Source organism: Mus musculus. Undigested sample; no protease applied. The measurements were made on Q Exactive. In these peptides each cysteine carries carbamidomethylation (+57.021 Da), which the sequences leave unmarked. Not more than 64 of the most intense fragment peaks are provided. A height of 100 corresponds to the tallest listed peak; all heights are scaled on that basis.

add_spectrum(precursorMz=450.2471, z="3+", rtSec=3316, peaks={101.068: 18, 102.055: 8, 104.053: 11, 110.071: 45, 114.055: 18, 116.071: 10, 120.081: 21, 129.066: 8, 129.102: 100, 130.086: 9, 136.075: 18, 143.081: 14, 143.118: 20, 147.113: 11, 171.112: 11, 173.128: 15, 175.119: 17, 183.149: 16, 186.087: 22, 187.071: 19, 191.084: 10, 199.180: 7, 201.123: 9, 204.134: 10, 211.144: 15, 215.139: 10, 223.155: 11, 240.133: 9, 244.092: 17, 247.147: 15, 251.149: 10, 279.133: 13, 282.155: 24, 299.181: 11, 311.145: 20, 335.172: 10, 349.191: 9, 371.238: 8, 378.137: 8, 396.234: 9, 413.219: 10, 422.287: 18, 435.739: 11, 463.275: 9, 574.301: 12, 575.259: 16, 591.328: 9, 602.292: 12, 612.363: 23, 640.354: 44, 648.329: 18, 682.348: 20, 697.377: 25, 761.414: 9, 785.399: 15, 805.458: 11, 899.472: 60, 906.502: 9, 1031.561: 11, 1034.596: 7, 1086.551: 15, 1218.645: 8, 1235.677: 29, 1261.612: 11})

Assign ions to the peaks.
m/z 147.113: y1+ +K
m/z 204.134: y2+ +G
m/z 335.172: y3+ +M
m/z 463.275: y4+ +K
m/z 591.328: y5+ +Q
m/z 805.458: y7+ +TL
m/z 906.502: y8+ +T
m/z 1034.596: y9+ +K
m/z 1235.677: y11+ +SN
m/z 114.055: b1+ +[+42.0106]-A
m/z 129.102: y1-H2O+
m/z 130.086: y1-NH3+
m/z 574.301: y5-NH3+
m/z 1218.645: y11-NH3+
m/z 104.053: M immonium

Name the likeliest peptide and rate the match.
1) [+42.0106]-ASNKTTLQKMGK, very strong

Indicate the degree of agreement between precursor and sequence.
Theoretical m/z = 450.2466, thus error = +1.1 ppm.

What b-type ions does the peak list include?
b1.

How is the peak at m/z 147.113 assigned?
It is y1+ at m/z 147.113: the last residue (K), charge 1+.